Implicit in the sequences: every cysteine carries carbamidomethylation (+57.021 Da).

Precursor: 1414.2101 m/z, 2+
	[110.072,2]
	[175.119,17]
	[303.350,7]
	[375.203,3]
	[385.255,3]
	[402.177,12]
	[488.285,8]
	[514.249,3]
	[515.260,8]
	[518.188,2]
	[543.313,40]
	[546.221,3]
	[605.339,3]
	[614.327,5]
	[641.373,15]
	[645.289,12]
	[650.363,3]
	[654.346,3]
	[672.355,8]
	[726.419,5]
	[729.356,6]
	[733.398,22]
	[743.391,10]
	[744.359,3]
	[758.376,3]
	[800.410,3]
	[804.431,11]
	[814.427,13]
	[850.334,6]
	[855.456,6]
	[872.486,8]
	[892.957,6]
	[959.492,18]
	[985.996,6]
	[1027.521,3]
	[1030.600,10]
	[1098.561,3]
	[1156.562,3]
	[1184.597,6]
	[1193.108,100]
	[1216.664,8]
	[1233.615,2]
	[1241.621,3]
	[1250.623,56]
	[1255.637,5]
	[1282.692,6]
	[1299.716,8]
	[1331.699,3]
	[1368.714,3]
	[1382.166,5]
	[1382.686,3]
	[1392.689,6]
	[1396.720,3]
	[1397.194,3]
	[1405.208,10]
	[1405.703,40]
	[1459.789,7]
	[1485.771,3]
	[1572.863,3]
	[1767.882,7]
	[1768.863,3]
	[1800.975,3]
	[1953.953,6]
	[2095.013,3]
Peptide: VLDDAMIVWGQNGEALRPEQGYPIR [0.99]
Theoretical neutral mass: 2826.4123 Da; Bond coverage: 15 of 24; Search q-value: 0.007; Observed mass: 2826.406 Da; Order not fixed by the main ion series: V1-D3, G10-Q11, G13-E14, A15-R17, P18-E19, G21-Y22, P23-I24
Assignments: 1193.108 y21^2 | 1250.623 y22^2 | 1405.703 parent-NH3^2 | 733.398 y6 | 959.492 y8 | 175.119 y1 | 645.289 b6 | 1405.208 parent-H2O^2 | 743.391 y13^2 | 1299.716 y11 | 1767.882 y16-NH3 | 1184.597 y21-NH3^2 | 892.957 y16^2 | 1282.692 y11-NH3 | 985.996 y17^2 | 1953.953 y17-NH3 | 385.255 y3 | 758.376 b7 | 605.339 y5 | 2095.013 b19 | 514.249 b5 | 1485.771 y13 | 1098.561 y9-NH3 | 800.410 y14^2 | 1241.621 y22-H2O^2

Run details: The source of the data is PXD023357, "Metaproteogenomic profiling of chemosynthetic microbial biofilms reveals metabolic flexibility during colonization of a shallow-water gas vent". Conditions of this sample: organism: microbial mat metagenome (Epsilon- and Gammaproteobacteria); material: filamentous microbial biofilm; setting: shallow-water marine gas vent, about 3 m depth; extract: total protein, Laemmli buffer and urea, in-gel trypsin digest; method: label-free nanoLC-MS/MS, C18, Q Exactive HF, data-dependent acquisition. The protein sample was treated with trypsin for digestion.